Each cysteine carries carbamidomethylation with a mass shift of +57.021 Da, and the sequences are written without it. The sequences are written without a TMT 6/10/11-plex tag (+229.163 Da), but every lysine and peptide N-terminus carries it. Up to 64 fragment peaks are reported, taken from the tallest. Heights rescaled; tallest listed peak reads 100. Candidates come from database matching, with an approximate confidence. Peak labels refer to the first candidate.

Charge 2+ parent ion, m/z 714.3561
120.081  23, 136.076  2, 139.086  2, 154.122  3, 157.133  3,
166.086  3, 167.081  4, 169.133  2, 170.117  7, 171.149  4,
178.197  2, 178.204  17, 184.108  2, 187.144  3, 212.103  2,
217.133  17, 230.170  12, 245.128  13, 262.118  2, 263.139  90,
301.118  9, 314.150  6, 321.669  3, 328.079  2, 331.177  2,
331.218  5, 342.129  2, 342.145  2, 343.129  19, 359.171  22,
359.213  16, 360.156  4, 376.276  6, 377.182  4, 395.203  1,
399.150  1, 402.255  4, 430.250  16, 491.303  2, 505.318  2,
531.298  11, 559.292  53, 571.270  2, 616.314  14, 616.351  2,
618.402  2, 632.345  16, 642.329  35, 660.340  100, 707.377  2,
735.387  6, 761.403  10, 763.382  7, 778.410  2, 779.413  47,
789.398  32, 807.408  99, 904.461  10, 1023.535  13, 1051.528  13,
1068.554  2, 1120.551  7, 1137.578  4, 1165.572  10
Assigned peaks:
mz,ion
120.081,immonium F
166.086,y_1
184.108,internal-NP-CO
212.103,internal-NP
230.170,cleaved tag
245.128,y_2-H2O
262.118,internal-FN
263.139,y_2
331.218,a_1
359.171,y_3-H2O
359.213,b_1
360.156,y_3-NH3
377.182,y_3
402.255,a_2
430.250,b_2
531.298,a_3
559.292,b_3
632.345,a_4
642.329,b_4-H2O
660.340,b_4
779.413,a_5
789.398,b_5-H2O
807.408,b_5
904.461,b_6
1023.535,a_7
1051.528,b_7
1137.578,a_8
1165.572,b_8
Call: EAETFPFNPF, probability 0.99
Formula: C66[13C]4H95N12[15N]O19 | Monoisotopic mass: 1426.6972 Da | Precursor mass error: +0.3 ppm | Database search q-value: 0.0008 | Measured neutral mass: 1426.698 Da

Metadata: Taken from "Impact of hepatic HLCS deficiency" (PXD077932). The sample was taken from Mus musculus. Recorded for this sample: run type: fraction series; material: liver; genotype: Hlcs floxed; time: 24 h fasted; tmt mix: eGFP-injected control and iCre-injected Hlcs liver knockout; fraction: 13. Enzyme used for proteolysis: trypsin. Instrument = Orbitrap Fusion Lumos; fragmentation = HCD.